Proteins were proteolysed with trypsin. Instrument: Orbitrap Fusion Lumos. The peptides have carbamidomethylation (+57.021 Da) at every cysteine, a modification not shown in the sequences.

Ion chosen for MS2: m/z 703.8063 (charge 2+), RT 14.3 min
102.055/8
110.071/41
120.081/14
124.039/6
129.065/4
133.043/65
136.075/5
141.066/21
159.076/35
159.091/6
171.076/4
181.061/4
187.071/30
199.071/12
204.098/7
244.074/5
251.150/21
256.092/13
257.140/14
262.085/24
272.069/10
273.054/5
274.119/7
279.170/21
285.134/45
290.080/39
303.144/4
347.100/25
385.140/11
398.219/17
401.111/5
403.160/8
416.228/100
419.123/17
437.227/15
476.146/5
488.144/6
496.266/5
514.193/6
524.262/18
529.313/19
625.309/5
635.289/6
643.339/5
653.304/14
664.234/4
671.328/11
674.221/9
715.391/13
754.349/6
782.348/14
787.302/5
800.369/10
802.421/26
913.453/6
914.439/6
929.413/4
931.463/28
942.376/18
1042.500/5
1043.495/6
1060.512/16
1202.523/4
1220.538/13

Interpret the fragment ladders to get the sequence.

Since the precursor at m/z 703.8063 has charge 2+, its neutral mass is 1405.598 Da.

The y-ion series, read from the C-terminus, with a start of 19.018 (water plus a proton):
y2 279.170: +260.152 = perhaps F + L/I (order unknown)
y3 416.228: +137.058 = H
y4 529.313: +113.085 = L/I
y5 715.391: +186.078 = W
y6 802.421: +87.030 = S
y7 931.463: +129.042 = E
y8 1060.512: +129.049 = E
y9 1220.538: +160.026 = C(+57.02)
Remaining mass between the last y ion and MH+: 186.07 = perhaps W, or A + D, or E + G (order unknown)

b series | from N-terminus | start H+ (1.007):
b? 187.071: +186.064 = perhaps W, or A + D, or E + G (order unknown)
b? 347.100: +160.029 = C(+57.02)
b? 476.146: +129.046 = E

Putting the steps together: {186.064}CEESWLH{260.152}. This is not a full sequence. Each L may be isoleucine.

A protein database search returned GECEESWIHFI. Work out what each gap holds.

GE weighs 186.064, for the gap of 186.064.
FI weighs 260.152, for the gap of 260.152.
Total: 1405.597 Da calculated, 1405.598 Da from the precursor.

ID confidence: 0.99
Peak assignments:
102.06	imm. E
110.07	imm. H
120.08	imm. F
133.04	imm. C(cam)
159.08	a2
159.09	imm. W
187.07	b2
251.15	IH internal
257.14	HF-CO internal
262.09	EC-CO internal
272.07	EC-H2O internal
274.12	SW internal
279.17	y2
285.13	HF internal
290.08	EC internal
347.10	b3
398.22	y3-H2O
401.11	ECE-H2O internal
403.16	ESW internal
416.23	y3
419.12	ECE internal
437.23	WIH internal
476.15	b4
524.26	SWIH internal
529.31	y4
715.39	y5
802.42	y6
913.45	y7-H2O
931.46	y7
1042.50	y8-H2O
1043.50	y8-H2O iso1
1060.51	y8
1202.52	y9-H2O
1220.54	y9